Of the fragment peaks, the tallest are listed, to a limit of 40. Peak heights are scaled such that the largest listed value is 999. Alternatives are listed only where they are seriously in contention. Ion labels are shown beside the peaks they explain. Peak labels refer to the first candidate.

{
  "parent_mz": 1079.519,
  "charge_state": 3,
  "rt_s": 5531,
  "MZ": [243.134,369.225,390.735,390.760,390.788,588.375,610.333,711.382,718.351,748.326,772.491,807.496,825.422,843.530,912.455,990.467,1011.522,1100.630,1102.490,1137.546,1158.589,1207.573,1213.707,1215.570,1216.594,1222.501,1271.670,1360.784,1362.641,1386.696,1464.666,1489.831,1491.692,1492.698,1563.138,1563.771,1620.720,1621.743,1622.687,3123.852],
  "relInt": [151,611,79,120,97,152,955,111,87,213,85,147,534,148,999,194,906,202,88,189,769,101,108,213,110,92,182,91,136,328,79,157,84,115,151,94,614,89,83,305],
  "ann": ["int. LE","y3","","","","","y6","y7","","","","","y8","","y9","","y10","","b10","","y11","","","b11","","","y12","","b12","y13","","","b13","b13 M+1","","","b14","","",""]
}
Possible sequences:
1. VGLESEDKDELFEEMVDLFVSNTPGSPPR | firm
Calculated monoisotopic mass: 3235.5231 Da | Cleavages seen: 14 of 28 | Source protein: PTS sugar transporter subunit IIA (fruA, A0A0B7GQS5) | Observed mass: 3235.535 Da

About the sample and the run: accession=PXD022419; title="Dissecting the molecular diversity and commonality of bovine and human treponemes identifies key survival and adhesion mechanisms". Sample conditions: organism: Treponema phagedenis; material: cell pellet. enzyme=trypsin. Source instrument: Q Exactive.